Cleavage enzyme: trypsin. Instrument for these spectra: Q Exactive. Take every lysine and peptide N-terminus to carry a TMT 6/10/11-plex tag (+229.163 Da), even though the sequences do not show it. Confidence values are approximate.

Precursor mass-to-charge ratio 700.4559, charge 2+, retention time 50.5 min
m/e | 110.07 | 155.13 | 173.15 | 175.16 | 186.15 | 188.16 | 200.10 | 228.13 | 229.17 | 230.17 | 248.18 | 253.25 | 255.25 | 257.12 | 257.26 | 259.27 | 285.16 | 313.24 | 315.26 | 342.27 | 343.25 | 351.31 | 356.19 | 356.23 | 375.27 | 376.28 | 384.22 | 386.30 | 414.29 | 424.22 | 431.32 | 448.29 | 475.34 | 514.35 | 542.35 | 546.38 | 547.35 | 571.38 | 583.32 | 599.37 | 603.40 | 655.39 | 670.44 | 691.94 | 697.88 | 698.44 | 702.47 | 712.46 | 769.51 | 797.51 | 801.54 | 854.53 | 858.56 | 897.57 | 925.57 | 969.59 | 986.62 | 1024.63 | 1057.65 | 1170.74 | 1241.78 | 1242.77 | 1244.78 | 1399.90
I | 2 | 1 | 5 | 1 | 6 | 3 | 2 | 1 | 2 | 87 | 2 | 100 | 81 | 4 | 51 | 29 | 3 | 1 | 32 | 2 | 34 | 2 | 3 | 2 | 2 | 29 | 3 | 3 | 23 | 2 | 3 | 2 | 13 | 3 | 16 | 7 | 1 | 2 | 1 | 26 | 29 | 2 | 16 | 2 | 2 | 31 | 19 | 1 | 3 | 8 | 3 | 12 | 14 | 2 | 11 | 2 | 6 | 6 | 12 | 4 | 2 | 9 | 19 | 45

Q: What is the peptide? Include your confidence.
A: {"IAQGVVGAVK": "near certain, 99%"}

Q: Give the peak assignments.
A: 228.13 VGA internal | 230.17 intact tag | 257.12 AQG internal | 285.16 QGV internal | 315.26 a1 | 343.25 b1 | 356.19 AQGV internal | 376.28 y1 | 384.22 QGVV internal | 386.30 a2 | 414.29 b2 | 475.34 y2 | 514.35 a3 | 542.35 b3 | 546.38 y3 | 571.38 a4 | 599.37 b4 | 603.40 y4 | 670.44 a5 | 691.94 precursor-NH3 2+ | 698.44 b5 | 702.47 y5 | 769.51 a6 | 797.51 b6 | 801.54 y6 | 854.53 b7 | 858.56 y7 | 897.57 a8 | 925.57 b8 | 969.59 y8-NH3 | 986.62 y8 | 1024.63 b9 | 1057.65 y9 | 1399.90 precursor

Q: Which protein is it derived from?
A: Inosine-5'-monophosphate dehydrogenase (KIW84_032991, A0A9D4XX99, Pisum sativum), residues 427 to 436.

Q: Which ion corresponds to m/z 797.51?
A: The peak at m/z 797.51 comes from b6, that is, the first 6 residues (IAQGVV), charge 1+.

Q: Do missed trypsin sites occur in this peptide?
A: No site was missed.